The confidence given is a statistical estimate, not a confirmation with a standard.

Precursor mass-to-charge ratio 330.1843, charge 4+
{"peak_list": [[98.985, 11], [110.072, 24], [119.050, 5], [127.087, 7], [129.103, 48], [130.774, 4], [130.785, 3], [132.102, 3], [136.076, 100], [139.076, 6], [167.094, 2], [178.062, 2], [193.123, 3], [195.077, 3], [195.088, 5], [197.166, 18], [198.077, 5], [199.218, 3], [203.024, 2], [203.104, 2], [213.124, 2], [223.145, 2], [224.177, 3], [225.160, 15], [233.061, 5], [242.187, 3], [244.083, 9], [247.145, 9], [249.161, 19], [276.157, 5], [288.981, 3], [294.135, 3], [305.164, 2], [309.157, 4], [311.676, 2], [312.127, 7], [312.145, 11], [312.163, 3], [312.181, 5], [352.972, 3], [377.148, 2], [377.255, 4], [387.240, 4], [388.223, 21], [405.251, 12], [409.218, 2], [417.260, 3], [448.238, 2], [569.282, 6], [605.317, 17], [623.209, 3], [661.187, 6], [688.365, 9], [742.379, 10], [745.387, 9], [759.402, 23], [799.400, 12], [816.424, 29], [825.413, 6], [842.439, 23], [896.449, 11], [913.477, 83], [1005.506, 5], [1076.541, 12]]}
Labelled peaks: y3 = 409.218; y5++ = 311.676; y6 = 759.402; y7 = 816.424; y8 = 913.477; y8+++ = 305.164; y9 = 1076.541; b2 = 242.187; b3 = 405.251; y5-NH3 = 605.317; y6-NH3 = 742.379; y7-NH3 = 799.400; y8-NH3 = 896.449; b2-H2O = 224.177; b2-NH3 = 225.160; b3-H2O = 387.240; b3-NH3 = 388.223; a3 = 377.255; internal GH-CO = 167.094; internal GH = 195.088; imm(H) = 110.072; imm(Y) = 136.076
Plausible peptides:
#1 KIYPGHGRRYA (0.99)
Intensity explained: 58%; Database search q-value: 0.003; Source protein: Large ribosomal subunit protein eL24 (RPL24, P83731); Protein positions: 12-22; Measured neutral mass: 1316.708 Da; Order taken from the database: K1-I2, G7-R8, R9-A11

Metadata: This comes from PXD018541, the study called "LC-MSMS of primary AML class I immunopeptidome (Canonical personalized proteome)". Taxonomy: Homo sapiens. The study sought tumor-specific antigens for an anti-leukemia vaccine by deep profiling of MHC class I-presented peptides from primary acute myeloid leukemia samples of 19 patients. Immunopeptidomes were searched against personalized canonical proteomes derived from each patient's RNA sequencing. One patient sample was expanded as a xenograft tumor in immunodeficient mice. Experimental condition: material: leukemic blasts; clinical group: acute myeloid leukemia; extract: MHC class I peptides. Undigested sample; no protease applied. Mass spectrometer used: Q Exactive HF.